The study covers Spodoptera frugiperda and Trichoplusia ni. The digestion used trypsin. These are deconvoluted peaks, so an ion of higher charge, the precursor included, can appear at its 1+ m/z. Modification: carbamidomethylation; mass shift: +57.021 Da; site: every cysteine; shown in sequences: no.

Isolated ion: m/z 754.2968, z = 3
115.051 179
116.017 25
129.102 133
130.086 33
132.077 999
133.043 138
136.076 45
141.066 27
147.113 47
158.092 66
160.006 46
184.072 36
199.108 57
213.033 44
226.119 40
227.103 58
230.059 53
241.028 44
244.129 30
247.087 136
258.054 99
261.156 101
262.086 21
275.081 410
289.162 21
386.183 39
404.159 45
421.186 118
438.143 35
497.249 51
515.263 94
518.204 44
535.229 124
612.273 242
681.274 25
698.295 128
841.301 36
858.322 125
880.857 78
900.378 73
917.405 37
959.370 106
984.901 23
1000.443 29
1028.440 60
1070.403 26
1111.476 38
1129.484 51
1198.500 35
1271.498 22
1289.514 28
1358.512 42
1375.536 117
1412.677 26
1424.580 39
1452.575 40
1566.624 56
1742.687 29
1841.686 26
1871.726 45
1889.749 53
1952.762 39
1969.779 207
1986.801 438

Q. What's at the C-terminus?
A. K = lysine.

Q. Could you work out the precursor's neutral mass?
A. 2259.869 Da [(m/z − 1.00728) × 3].

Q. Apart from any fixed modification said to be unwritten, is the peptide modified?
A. No.

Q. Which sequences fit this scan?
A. NCPEGGRDSSNQTCYNCNK (confident)

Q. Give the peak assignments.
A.
1986.80 y17
275.08 b2
612.27 int. PEGGRD
1969.78 y17-NH3
115.05 int. GG
133.04 immonium C(cam)
247.09 a2
129.10 y1-H2O
698.30 y5
858.32 y6
535.23 y4
421.19 y3
1375.54 y11
959.37 y7
261.16 y2
258.05 b2-NH3
880.86 y15 2+
227.10 int. PE
199.11 int. PE-CO
1889.75 y16
497.25 int. PEGGR
147.11 y1
404.16 y3-NH3
136.08 immonium Y
1871.73 y16-H2O
518.20 y4-NH3
1358.51 y11-NH3
841.30 y6-NH3
438.14 int. CYN
130.09 y1-NH3
244.13 y2-NH3
1742.69 y15-H2O
1070.40 y8-NH3
984.90 y17-H2O 2+
262.09 int. TC

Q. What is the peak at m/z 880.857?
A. It is y15 2+ at m/z 880.857: the last 15 residues (GGRDSSNQTCYNCNK), charge 2+.

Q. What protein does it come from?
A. CCHC-type zinc finger nucleic acid binding protein isoform X1 (LOC118265866, A0A9R0DQ30, Spodoptera frugiperda), residues 102 to 120 (other genes whose proteins hold it: 1).